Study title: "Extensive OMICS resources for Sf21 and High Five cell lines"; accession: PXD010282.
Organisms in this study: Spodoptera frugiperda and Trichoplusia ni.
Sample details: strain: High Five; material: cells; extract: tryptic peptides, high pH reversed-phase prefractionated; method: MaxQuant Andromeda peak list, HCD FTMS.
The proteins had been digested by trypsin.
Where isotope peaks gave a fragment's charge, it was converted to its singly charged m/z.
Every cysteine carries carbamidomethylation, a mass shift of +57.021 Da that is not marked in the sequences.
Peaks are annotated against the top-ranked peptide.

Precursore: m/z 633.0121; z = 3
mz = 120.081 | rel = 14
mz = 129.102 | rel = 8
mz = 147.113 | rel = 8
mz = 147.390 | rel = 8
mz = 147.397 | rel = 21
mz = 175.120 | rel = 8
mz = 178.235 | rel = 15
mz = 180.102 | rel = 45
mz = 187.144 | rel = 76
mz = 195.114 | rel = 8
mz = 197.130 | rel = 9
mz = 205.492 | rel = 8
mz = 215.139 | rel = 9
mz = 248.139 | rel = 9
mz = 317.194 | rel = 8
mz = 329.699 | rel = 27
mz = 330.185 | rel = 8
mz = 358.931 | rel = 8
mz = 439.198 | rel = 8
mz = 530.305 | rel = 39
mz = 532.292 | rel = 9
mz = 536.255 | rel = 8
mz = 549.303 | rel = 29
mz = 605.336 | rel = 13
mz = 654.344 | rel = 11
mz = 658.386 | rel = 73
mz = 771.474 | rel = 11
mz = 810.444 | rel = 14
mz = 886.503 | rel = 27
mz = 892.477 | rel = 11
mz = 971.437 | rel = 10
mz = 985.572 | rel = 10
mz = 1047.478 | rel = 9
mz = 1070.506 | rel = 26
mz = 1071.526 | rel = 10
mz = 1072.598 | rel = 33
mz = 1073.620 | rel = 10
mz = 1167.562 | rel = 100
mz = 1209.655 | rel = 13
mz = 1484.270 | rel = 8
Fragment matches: 175.120 is y1 +R | 658.386 is y6 | 329.699 is y6 2+ | 771.474 is y7 +L | 886.503 is y8 +D | 985.572 is y9 +V | 1072.598 is y10 +S | 1209.655 is y11 +H | 605.336 is y11 2+ | 892.477 is y16 2+ | 810.444 is y15-NH3 2+ | 197.130 is b2-CH4SO | 439.198 is int HSVD
Hits:
1. IM(+15.99)QSLVHSVDLPVSISR, very high, 99%
Calculated monoisotopic mass: 1896.0139 Da
Mass error: +0.3 ppm
Matched intensity: 33%
Bonds covered: 8 of 16
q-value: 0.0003
Protein: Cytochrome b5 reductase 4 isoform X1 (LOC113492580, A0A7E5VC72)
Protein's organism: Trichoplusia ni